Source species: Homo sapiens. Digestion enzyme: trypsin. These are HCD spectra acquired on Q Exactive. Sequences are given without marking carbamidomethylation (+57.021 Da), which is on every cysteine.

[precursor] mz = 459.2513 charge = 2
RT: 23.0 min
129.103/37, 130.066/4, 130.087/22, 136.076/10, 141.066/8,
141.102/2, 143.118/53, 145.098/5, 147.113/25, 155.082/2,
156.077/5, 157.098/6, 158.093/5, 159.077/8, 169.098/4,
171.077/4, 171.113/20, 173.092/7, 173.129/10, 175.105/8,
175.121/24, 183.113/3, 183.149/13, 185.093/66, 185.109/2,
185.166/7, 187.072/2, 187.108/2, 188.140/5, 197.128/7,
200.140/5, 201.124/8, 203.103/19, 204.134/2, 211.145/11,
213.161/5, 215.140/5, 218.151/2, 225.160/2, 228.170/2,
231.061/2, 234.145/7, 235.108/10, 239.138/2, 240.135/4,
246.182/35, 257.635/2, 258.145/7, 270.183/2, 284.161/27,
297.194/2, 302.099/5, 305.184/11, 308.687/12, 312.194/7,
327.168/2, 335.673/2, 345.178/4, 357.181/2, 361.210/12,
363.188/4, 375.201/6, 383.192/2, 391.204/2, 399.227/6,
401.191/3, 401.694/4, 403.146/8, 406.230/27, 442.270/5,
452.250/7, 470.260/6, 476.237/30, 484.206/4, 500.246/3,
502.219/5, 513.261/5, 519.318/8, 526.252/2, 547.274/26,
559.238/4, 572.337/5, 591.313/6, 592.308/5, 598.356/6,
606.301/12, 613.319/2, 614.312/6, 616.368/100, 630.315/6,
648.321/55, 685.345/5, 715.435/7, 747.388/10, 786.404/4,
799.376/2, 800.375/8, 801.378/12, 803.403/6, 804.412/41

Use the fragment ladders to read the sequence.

Precursor m/z 459.2513 at 2+ works out to 916.488 Da neutral mass.

y series (read from the C-terminus; start 19.018, water plus a proton):
y1 147.113: +128.095 = K
y2 246.182: +99.069 = V
y3 361.210: +115.028 = D
y4 476.237: +115.027 = tentatively D
y5 547.274: +71.037 = A
y6 648.321: +101.047 = T
y7 747.388: +99.067 = V
y8 804.412: +57.024 = G
What is left from the last y ion to MH+: 113.08 = L/I

Stepping through the b ions from the N-terminus, beginning from a proton (1.007):
b2 171.113: +170.106 = a gap that could be A + V, or G + L/I
b3 270.183: +99.070 = V
b5 442.270: +172.087 = a gap that could be A + T

Partial sequence: LGVTA{115.027}DVK. Any L could be I.

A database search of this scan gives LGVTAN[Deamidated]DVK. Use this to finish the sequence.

Gap 115.027 -> N[Deamidated] (115.027)
Peptide mass: 916.487 Da (calculated).

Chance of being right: 99%
Labelled peaks: y1-H2O (129.10); y1-NH3 (130.09); a2 (143.12); y1 (147.11); b2 (171.11); y2-H2O (228.17); int(GVT-H2O) (240.14); y2 (246.18); int(GVT) (258.15); b3 (270.18); int(AN[Deamidated]D) (302.10); y3 (361.21); int(TAN[Deamidated]D) (403.15); b5 (442.27); y4 (476.24); y5 (547.27); y6-H2O (630.32); y6 (648.32); y7 (747.39); y8-H2O (786.40); y8 (804.41)